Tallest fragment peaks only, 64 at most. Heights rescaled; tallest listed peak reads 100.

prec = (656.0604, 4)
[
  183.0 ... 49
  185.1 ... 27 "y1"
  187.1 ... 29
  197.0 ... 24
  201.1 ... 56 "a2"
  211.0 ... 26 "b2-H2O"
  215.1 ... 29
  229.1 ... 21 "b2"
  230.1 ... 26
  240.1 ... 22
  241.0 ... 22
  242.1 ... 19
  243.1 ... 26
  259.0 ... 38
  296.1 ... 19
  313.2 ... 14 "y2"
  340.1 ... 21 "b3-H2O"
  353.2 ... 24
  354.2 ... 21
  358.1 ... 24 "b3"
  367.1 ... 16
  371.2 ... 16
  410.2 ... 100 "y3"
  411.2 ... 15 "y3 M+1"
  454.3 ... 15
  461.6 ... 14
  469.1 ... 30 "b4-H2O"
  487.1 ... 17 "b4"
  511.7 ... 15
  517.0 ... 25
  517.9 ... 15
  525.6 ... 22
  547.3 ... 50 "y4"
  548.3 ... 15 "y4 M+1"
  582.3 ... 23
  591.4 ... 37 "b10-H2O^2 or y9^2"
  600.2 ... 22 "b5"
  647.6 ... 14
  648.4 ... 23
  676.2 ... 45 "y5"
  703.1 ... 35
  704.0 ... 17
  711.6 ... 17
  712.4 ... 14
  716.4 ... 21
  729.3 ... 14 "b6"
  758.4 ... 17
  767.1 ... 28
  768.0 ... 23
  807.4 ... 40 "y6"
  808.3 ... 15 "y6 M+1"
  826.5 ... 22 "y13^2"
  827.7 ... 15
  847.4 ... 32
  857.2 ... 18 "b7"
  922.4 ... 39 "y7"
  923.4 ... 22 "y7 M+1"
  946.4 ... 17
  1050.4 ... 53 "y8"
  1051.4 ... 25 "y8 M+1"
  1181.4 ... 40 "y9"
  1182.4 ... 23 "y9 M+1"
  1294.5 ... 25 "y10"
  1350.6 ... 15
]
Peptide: EVEELEQLTQQLMQDMEHPQR[Label:13C(6)15N(4)]
Probability: 0.99
Calculated mass: 2620.2137 Da; Precursor error: -0.4 ppm; Explained intensity: 52%

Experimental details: The specimen is from Homo sapiens. Measured on Orbitrap Fusion. Fragments were measured at unit resolution, so match them within 0.5 m/z.